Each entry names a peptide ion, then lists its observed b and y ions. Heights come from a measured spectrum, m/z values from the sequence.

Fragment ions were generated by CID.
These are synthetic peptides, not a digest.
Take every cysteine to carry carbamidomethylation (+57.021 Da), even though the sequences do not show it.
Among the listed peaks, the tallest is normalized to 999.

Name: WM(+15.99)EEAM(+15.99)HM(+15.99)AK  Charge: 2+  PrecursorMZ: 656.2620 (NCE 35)
592.207 <999> "b4"
978.402 <529> "y8"
563.222 <200> "y9++"
720.317 <190> "y6"
334.122 <180> "b2"
849.359 <180> "y7"
502.244 <160> "y4"
649.280 <120> "y5"
365.185 <90> "y3"
463.165 <80> "b3"
1094.374 <60> "b8"
947.339 <50> "b7"
1165.411 <50> "b9"
810.280 <30> "b6"
1125.437 <30> "y9"
218.150 <20> "y2"
547.691 <10> "b8++"
663.244 <10> "b5"

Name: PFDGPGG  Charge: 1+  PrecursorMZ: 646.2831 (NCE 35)
417.177 <999> "b4"
360.155 <619> "b3"
402.162 <559> "y5"
230.114 <400> "y3"
287.135 <350> "y4"
245.128 <320> "b2"
549.230 <260> "y6"
571.251 <260> "b6"
514.230 <240> "b5"

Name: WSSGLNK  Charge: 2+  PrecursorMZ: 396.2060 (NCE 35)
518.293 <999> "y5"
274.119 <428> "b2"
605.325 <428> "y6"
261.156 <143> "y2"
374.240 <143> "y3"
431.261 <71> "y4"

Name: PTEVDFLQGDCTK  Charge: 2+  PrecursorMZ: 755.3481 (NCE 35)
1083.478 <999> "y9"
580.240 <889> "y5"
968.451 <839> "y8"
708.298 <579> "y6"
821.382 <539> "y7"
542.246 <470> "b5"
1182.546 <450> "y10"
1311.589 <390> "y11"
930.457 <330> "b8"
689.314 <230> "b6"
408.191 <200> "y3"
802.398 <200> "b7"
427.219 <190> "b4"
1102.505 <190> "b10"
328.150 <180> "b3"
1412.636 <130> "y12"
523.218 <120> "y4"
706.822 <50> "y12++"
1363.583 <50> "b12"
987.478 <40> "b9"
1262.536 <40> "b11"
656.298 <30> "y11++"
248.160 <20> "y2"
591.777 <20> "y10++"

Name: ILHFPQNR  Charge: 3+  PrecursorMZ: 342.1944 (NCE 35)
456.246 <999> "y7++"
399.704 <390> "y6++"
257.640 <170> "y4++"
289.162 <170> "y2"
514.273 <130> "y4"
364.234 <120> "b3"
331.174 <100> "y5++"
661.342 <100> "y5"
227.175 <60> "b2"
417.220 <60> "y3"
511.303 <50> "b4"
175.119 <40> "y1"
368.711 <40> "b6++"
304.681 <30> "b5++"
256.155 <20> "b4++"
425.732 <10> "b7++"

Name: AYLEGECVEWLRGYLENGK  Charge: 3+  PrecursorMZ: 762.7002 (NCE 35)
905.433 <999> "y15++"
969.954 <878> "y16++"
812.401 <175> "y13++"
618.330 <122> "y10++"
876.922 <122> "y14++"
235.108 <81> "b2"
348.192 <81> "b3"
477.234 <81> "b4"
682.852 <81> "y11++"
468.749 <40> "y8++"
753.856 <40> "b12++"
663.298 <27> "b6"
732.386 <27> "y12++"
922.398 <27> "b8"
1051.440 <27> "b9"
525.291 <13> "y9++"
560.304 <13> "y5"
780.389 <13> "y7"